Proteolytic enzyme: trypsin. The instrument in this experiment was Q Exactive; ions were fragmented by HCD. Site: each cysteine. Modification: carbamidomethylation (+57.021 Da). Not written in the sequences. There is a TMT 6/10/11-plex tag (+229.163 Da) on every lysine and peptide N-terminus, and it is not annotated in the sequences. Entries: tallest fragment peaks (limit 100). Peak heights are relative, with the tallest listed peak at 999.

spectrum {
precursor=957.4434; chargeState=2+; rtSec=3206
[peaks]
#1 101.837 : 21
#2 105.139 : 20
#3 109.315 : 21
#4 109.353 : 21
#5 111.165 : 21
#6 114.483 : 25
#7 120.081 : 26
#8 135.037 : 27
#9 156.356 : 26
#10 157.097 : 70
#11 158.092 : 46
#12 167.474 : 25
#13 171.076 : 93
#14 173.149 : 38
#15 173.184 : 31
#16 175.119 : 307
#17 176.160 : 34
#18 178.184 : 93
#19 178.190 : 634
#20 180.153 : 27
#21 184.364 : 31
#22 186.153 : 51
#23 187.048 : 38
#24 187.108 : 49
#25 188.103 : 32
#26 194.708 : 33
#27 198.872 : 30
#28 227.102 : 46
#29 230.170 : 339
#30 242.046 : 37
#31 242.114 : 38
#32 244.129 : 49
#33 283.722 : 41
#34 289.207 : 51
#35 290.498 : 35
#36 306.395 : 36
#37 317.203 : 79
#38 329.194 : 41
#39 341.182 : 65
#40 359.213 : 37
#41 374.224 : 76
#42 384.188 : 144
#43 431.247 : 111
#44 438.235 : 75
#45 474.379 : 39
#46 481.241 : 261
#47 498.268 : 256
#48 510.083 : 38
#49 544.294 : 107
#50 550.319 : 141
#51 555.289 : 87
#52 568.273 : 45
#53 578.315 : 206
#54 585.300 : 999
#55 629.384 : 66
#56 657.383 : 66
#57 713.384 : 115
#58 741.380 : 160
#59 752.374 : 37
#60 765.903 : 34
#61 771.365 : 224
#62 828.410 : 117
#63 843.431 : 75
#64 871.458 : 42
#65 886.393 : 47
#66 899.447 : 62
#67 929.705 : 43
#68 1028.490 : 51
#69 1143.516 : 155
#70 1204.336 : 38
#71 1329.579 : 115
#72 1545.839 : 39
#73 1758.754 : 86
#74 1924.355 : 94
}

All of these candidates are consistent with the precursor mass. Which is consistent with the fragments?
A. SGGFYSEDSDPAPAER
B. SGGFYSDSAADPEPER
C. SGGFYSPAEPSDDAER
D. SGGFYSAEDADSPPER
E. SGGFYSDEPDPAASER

D - SGGFYSAEDADSPPER.

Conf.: 0.99
Ion assignments:
585.300: y5
230.170: intact tag
175.119: y1
481.241: y4-NH3
498.268: y4
771.365: y7
578.315: b4
741.380: b5
1143.516: b9
384.188: y3-NH3
550.319: a4
828.410: b6
713.384: a5
1329.579: b11
431.247: b3
317.203: b1
374.224: b2
899.447: b7
289.207: a1
1028.490: b8
886.393: y8
227.102: PE internal
158.092: y1-NH3
568.273: y5-NH3
871.458: a7
120.081: Imm-F